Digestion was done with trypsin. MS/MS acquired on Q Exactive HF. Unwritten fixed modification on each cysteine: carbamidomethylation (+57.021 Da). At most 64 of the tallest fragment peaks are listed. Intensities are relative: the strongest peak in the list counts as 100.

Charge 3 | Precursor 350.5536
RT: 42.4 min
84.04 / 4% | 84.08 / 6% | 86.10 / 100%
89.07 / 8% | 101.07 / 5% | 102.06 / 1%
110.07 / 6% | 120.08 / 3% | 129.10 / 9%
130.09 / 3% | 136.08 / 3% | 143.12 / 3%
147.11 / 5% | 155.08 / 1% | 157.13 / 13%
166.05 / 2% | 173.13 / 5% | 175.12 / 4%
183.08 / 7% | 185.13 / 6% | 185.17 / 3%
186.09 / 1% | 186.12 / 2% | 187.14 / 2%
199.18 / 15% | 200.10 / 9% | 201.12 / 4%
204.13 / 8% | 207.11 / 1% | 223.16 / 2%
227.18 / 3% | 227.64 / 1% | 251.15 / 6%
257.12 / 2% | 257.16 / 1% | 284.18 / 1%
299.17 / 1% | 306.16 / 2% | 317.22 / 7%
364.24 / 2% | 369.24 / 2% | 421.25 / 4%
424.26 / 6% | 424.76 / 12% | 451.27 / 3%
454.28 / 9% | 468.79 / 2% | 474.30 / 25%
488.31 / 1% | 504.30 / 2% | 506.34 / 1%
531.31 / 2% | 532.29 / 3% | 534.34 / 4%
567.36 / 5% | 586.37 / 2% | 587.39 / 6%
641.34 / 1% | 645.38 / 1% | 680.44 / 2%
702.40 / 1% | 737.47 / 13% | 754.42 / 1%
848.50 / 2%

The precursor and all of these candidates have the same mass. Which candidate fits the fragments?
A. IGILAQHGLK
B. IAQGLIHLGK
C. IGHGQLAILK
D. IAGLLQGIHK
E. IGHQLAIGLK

Pick B, IAQGLIHLGK.

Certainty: 0.99
Fragment annotation: 84.04 imm Q-NH3, 84.08 imm K-NH3, 86.10 imm L/I, 101.07 imm Q, 110.07 imm H, 129.10 y1-H2O+, 130.09 y1-NH3+, 147.11 y1+, 157.13 a2+, 185.13 b2+, 186.09 internal-QG, 186.12 y2-H2O+, 199.18 internal-LI-CO, 200.10 internal-AQ, 204.13 y2+, 223.16 internal-IH-CO, 227.18 internal-LI, 227.64 y4++, 251.15 internal-IH, 257.12 internal-AQG, 284.18 y5++, 299.17 internal-QGL, 317.22 y3+, 364.24 internal-LIH, 369.24 y7++, 421.25 internal-GLIH, 424.76 y8-NH3++, 454.28 y4+, 468.79 y9++, 567.36 y5+, 680.44 y6+, 737.47 y7+, 848.50 y8-NH3+